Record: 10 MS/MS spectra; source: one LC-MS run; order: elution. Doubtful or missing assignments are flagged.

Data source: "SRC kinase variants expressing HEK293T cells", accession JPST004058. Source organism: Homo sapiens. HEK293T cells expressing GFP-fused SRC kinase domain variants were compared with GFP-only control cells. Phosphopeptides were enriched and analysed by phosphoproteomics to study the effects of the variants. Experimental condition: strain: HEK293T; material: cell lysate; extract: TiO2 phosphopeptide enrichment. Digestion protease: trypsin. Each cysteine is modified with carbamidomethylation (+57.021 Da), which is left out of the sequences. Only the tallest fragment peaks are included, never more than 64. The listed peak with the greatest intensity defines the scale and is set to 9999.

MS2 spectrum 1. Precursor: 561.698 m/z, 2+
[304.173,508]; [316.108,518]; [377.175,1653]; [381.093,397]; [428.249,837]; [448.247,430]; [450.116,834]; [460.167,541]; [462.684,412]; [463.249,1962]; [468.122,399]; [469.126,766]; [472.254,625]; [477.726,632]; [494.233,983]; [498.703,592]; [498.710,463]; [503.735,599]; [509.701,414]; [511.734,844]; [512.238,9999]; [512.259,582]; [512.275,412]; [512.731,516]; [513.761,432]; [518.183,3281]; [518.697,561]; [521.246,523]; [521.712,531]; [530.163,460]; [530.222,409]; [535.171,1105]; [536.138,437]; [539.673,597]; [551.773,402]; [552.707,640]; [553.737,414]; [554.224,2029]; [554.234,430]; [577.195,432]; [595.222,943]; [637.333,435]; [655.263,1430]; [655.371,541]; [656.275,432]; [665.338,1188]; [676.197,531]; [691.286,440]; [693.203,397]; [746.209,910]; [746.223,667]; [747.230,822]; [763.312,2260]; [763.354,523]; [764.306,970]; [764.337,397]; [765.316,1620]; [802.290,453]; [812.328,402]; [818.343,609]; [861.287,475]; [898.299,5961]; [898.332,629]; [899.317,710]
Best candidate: SHY[+79.9663]YDSDR 98%
Theoretical neutral mass: 1121.3815 Da; Protein: Histone-lysine N-methyltransferase SETD2 (SETD2, Q9BYW2); Organism: Homo sapiens; Neutral mass: 1121.381 Da; Residues the ladder does not order: Y4-D5, S6-R8
Annotated peaks:
y3: 377.175
b3-H2O: 450.116
b3: 468.122
y7(2+): 518.183
y5: 655.263
b5: 746.223
y6: 898.299

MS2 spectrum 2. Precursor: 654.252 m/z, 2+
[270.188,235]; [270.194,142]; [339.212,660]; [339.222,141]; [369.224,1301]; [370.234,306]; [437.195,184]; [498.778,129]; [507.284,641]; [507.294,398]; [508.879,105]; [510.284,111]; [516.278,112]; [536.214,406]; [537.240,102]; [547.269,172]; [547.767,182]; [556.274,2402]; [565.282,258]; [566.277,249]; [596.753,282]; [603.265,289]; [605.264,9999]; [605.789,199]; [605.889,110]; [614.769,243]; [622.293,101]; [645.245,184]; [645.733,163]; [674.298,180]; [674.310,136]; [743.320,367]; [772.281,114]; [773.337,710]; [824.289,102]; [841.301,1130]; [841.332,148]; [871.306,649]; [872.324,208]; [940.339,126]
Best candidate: T[+79.9663]KPEASGS[+79.9663]ENK 40%; else T[+79.9663]KPEAS[+79.9663]GSENK 20%
Neutral mass: 1306.489 Da
Annotated peaks (first sequence):
b4: 536.214
y6-H3PO4: 603.265
precursor-H3PO4(2+): 605.264
precursor-H2O(2+): 645.245
precursor-NH3(2+): 645.733
y7-H3PO4: 674.310
y7: 772.281

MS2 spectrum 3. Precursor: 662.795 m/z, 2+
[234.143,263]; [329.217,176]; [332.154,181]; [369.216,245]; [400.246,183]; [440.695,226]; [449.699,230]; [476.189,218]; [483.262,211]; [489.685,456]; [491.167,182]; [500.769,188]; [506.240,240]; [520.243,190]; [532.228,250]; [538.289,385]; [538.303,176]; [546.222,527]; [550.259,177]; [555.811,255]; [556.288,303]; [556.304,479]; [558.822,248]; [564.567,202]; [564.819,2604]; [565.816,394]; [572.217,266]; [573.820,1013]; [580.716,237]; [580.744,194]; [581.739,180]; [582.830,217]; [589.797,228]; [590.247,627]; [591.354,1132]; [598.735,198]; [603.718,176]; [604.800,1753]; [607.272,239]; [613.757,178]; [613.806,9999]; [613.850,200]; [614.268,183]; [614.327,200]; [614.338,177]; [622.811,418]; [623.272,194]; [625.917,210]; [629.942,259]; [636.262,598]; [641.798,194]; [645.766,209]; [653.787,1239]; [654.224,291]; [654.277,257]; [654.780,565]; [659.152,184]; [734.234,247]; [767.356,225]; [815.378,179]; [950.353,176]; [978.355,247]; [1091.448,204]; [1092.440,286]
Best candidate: RRSS[+79.9663]S[+79.9663]PFLSK 55%; else RRS[+79.9663]SS[+79.9663]PFLSK 30%
Protein: Cyclin-dependent kinase 12 (CDK12, Q9NYV4); Organism: Homo sapiens; Neutral mass: 1323.575 Da
Annotated peaks (first sequence):
y2: 234.143
y3-H2O: 329.217
b3: 400.246
b7-H3PO4(2+): 440.695
b7(2+): 489.685
b8(2+): 546.222
b9-H2O(2+): 580.744
y5: 591.354
precursor-H3PO4(2+): 613.806
b5-H3PO4: 636.262
precursor-H2O(2+): 653.787
precursor-NH3(2+): 654.277
b5: 734.234
b7: 978.355
b8: 1091.448

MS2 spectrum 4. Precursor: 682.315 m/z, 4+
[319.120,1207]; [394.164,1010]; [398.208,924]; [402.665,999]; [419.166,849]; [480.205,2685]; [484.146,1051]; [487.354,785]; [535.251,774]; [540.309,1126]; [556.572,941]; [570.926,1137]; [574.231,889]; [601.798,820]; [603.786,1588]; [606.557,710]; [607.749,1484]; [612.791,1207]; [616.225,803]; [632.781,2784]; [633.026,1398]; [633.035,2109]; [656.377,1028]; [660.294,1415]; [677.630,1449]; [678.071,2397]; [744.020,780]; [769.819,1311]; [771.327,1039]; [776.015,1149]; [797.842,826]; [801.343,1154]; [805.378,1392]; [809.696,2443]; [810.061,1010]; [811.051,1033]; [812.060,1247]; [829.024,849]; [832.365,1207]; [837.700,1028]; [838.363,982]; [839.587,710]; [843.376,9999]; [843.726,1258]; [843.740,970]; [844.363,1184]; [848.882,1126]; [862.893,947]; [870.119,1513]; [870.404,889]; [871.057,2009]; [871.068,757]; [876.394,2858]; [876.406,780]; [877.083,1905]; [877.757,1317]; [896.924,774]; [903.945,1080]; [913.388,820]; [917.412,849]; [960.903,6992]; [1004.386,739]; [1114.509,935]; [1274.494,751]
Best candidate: VVTTNYKPVANHQY[+79.9663]NIEY[+79.9663]ERK 90%
Theoretical neutral mass: 2725.2302 Da; Protein: General transcription factor IIF subunit 2 (GTF2F2, P13984); Organism: Homo sapiens; Neutral mass: 2725.231 Da; Residues the ladder does not order: N5-K7, P8-Q13, Y14-N15, E17-K21
Annotated peaks:
y5(2+): 402.665
y19(4+): 632.781
y19(4+) isotope: 633.026
y19(4+) isotope: 633.035
precursor-NH3(4+): 678.071
y17(3+): 776.015
y18(3+): 809.696
y19(3+): 843.376
y20(3+): 876.394
b15-NH3(2+): 896.924
y6: 917.412
y14(2+): 960.903
y8: 1274.494

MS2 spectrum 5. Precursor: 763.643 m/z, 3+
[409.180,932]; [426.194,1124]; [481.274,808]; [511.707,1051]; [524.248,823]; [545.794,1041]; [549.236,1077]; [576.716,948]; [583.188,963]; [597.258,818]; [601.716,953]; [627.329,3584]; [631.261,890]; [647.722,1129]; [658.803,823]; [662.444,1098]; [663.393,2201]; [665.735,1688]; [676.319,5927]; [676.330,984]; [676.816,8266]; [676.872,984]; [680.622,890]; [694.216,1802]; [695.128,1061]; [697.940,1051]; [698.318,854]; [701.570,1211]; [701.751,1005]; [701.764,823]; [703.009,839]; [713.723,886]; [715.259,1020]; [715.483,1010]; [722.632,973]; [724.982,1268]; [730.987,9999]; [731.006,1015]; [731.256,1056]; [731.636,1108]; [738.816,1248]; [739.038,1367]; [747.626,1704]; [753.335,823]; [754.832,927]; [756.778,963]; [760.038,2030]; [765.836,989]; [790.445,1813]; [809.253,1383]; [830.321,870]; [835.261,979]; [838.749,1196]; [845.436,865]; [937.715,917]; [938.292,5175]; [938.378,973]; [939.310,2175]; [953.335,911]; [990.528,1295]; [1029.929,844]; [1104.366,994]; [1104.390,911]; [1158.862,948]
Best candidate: HY[+79.9663]SPEDEPS[+79.9663]PEAQPIAAYK 85%
Theoretical neutral mass: 2287.9076 Da; Protein: Uncharacterized protein FLJ45252 (Q6ZSR9); Organism: Homo sapiens; Neutral mass: 2287.907 Da; Residues the ladder does not order: H1-E5, P8-P10, E11-A12, Q13-K19
Annotated peaks:
y12-H3PO4(2+): 627.329
b11-H3PO4(2+): 665.735
y12(2+): 676.319
y12(2+) isotope: 676.816
b5: 694.216
precursor-H3PO4(3+): 730.987
y7: 790.445
b6: 809.253
b7: 938.292
y9: 990.528
b9-H3PO4: 1104.366

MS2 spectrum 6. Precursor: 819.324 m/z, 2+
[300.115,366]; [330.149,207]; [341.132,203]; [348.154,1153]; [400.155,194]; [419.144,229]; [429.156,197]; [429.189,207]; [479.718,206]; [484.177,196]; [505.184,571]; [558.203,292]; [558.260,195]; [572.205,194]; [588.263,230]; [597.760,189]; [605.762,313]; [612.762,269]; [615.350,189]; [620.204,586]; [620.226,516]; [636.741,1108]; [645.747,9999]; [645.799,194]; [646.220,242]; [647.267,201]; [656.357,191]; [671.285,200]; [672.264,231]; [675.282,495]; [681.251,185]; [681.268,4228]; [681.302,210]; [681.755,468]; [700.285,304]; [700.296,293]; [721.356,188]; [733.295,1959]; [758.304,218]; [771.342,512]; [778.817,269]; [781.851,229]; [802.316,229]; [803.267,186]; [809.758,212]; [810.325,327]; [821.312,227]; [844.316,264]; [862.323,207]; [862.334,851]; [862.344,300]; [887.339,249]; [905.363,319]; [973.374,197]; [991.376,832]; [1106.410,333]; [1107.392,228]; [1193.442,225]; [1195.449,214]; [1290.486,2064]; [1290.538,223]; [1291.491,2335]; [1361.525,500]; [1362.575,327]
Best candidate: EFAPSDEELDSY[+79.9663]R 99%
Theoretical neutral mass: 1636.6294 Da; Protein: Sperm-associated antigen 7 (SPAG7, O75391); Organism: Homo sapiens; Neutral mass: 1636.633 Da; Residues the ladder does not order: E1-F2, S11-R13
Annotated peaks:
b3-H2O: 330.149
b3: 348.154
y3: 505.184
int(PSDEE): 558.203
y4: 620.204
y10-H2O(2+): 636.741
y10(2+): 645.747
b6: 647.267
int(PSDEEL): 671.285
y11-H2O(2+): 672.264
y11(2+): 681.268
y5: 733.295
b7-H2O: 758.304
precursor-H2O(2+): 810.325
y6-H2O: 844.316
y6: 862.334
b8-H2O: 887.339
b8: 905.363
y7-H2O: 973.374
y7: 991.376
y8: 1106.410
y9: 1193.442
y10: 1290.486
y10 isotope: 1291.491
y11: 1361.525

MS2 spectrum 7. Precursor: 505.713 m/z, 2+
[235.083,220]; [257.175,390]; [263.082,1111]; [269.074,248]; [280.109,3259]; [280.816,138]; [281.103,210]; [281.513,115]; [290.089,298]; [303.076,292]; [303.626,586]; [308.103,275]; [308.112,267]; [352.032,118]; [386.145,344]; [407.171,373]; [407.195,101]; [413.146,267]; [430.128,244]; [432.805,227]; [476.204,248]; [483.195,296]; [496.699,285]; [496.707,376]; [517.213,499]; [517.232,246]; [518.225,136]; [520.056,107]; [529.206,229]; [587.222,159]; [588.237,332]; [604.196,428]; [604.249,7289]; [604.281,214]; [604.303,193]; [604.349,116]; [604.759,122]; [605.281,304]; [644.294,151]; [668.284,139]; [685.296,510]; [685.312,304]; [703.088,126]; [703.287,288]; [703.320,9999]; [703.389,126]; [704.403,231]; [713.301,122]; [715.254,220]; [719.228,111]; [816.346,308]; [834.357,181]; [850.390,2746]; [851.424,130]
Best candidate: CFVSY[+79.9663]VR 99%
Theoretical neutral mass: 1009.4093 Da; Protein: Probable ATP-dependent RNA helicase DDX10 (DDX10, Q13206); Organism: Homo sapiens; Neutral mass: 1009.411 Da; Residues the ladder does not order: Y5-R7
Annotated peaks:
a2: 280.109
b2: 308.103
b3: 407.171
b4-H2O: 476.204
precursor-H2O(2+): 496.707
y3: 517.213
int(VSY[+79.9663]V): 529.206
y4-NH3: 587.222
y4: 604.249
y5-H2O: 685.312
y5: 703.320
b5-H2O: 719.228
y6: 850.390

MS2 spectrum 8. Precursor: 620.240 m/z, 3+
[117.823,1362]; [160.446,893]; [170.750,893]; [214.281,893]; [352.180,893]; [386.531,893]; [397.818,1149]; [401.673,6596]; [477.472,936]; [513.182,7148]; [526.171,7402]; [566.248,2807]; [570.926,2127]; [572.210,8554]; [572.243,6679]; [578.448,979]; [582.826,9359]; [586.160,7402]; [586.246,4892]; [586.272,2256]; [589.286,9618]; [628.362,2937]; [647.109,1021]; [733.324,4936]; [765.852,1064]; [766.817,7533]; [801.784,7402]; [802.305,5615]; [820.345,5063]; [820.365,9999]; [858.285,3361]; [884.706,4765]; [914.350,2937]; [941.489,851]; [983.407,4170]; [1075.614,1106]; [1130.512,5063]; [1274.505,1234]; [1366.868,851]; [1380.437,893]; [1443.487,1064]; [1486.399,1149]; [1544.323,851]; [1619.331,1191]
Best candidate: GAQGGDY[+79.9663]FYSFGGCHR 90%
Theoretical neutral mass: 1857.6930 Da; Protein: Sulfiredoxin-1 (SRXN1, Q9BYN0); Organism: Homo sapiens; Neutral mass: 1857.698 Da; Residues the ladder does not order: G1-Q3, G4-F8, S10-F11, G12-R16
Annotated peaks:
y7-H2O(2+): 401.673
y5: 586.246
y13(2+): 801.784
y7: 820.345
y8: 983.407

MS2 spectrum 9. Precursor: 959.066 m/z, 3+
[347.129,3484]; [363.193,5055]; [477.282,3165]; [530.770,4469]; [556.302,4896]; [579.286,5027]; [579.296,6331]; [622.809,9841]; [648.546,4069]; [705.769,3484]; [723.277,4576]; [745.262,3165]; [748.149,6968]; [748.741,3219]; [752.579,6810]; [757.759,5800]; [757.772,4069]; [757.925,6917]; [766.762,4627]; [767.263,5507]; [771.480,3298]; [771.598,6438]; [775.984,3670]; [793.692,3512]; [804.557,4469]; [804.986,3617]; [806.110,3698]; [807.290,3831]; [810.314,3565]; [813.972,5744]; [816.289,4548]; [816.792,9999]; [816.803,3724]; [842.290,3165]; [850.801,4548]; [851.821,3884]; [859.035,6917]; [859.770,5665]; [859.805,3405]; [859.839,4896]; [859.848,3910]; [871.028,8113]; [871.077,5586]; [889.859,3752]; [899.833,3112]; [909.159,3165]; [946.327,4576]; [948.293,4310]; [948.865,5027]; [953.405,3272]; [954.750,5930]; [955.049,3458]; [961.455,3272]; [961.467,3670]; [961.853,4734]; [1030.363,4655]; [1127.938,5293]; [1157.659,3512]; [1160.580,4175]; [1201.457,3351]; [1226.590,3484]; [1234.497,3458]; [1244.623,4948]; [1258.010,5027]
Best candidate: DSGQWHY[+79.9663]FDDNSVSPVNENQIESK 85%
Theoretical neutral mass: 2874.1770 Da; Protein: Ubiquitin carboxyl-terminal hydrolase 11 (USP11, P51784); Organism: Homo sapiens; Neutral mass: 2874.176 Da; Residues the ladder does not order: D1-S12, N17-I21, E22-K24
Annotated peaks:
y3: 363.193
y9(2+): 530.770
y10(2+): 579.296
y11(2+): 622.809
b12-H2O(2+): 757.759
b12(2+): 766.762
b12(2+) isotope: 767.263
b13-H2O(2+): 807.290
b13(2+): 816.289
b14-H2O(2+): 850.801
b14(2+): 859.805
b15-NH3(2+): 899.833
b16-H2O(2+): 948.865
precursor-NH3(3+): 953.405
y8: 961.455
b19-NH3(2+): 1127.938
y11-H2O: 1226.590
y11: 1244.623

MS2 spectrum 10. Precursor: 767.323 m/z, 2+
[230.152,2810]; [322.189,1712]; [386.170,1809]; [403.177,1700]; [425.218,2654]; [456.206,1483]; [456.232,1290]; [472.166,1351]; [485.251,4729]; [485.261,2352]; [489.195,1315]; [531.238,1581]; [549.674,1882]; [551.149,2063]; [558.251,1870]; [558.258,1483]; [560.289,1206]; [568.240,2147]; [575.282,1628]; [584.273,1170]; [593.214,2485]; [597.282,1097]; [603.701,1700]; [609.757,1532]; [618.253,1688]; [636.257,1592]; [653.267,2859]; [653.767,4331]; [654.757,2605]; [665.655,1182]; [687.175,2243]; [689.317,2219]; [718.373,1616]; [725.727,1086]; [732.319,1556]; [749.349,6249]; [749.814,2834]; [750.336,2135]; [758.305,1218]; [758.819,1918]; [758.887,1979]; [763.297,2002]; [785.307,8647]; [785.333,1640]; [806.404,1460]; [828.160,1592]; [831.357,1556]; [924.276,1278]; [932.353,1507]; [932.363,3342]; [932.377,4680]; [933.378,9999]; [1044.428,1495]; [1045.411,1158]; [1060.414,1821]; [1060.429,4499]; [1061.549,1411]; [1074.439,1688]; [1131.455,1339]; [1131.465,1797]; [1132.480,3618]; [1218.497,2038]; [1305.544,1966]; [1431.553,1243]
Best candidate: LDSSAQFGY[+79.9663]YFR 95%
Theoretical neutral mass: 1532.6337 Da; Protein: DNA mismatch repair protein Msh2 (MSH2, P43246); Organism: Homo sapiens; Neutral mass: 1532.631 Da; Residues the ladder does not order: L1-D2, G8-Y9, F11-R12
Annotated peaks:
y2: 322.189
b4: 403.177
b5-H2O: 456.206
y3: 485.251
b6-H2O: 584.273
y9(2+): 609.757
y10(2+): 653.267
y10(2+) isotope: 653.767
b7-NH3: 732.319
b7: 749.349
precursor-H2O(2+): 758.305
precursor-NH3(2+): 758.819
y5: 785.307
y6: 932.377
y7: 1060.429
y8: 1131.465
y9: 1218.497
y10: 1305.544